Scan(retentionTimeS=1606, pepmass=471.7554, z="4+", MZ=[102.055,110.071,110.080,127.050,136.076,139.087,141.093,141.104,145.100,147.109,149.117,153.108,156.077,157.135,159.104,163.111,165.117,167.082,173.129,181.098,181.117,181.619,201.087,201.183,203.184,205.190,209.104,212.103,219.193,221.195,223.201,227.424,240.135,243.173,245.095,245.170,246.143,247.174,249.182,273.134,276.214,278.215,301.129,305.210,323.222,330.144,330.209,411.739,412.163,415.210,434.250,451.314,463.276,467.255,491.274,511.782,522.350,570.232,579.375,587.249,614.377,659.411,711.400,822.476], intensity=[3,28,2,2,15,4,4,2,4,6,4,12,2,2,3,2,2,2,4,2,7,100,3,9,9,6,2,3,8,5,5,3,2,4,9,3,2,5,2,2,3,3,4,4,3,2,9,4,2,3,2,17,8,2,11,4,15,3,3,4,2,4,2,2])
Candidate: (+304.21)-E(+57.02)GGGSLAEYHAK(+304.21)
Chance of being right: 35%
Alternatives: (+304.21)-EGGGSLAE(+57.02)YHAK(+304.21) (prob. 20%)
Explained peaks (top candidate):
ion	m/z
y1	451.314
y2	522.350
y3	659.411
y3^2	330.209
y4	822.476
y4^2	411.739
y6^2	511.782
b1	491.274
a1	463.276
prec-18^4	467.255
Imm-E	102.055
Imm-H	110.071
Imm-Y	136.076
cleaved tag	305.210

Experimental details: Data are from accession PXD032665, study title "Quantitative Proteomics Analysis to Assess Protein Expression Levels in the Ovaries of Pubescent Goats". The sample derives from Capra hircus. Experimental condition: strain: Anhui white goat; material: ovary; itraq mix: prepubertal and pubertal ovaries. Enzyme: trypsin. Instrument for these spectra: Q Exactive HF.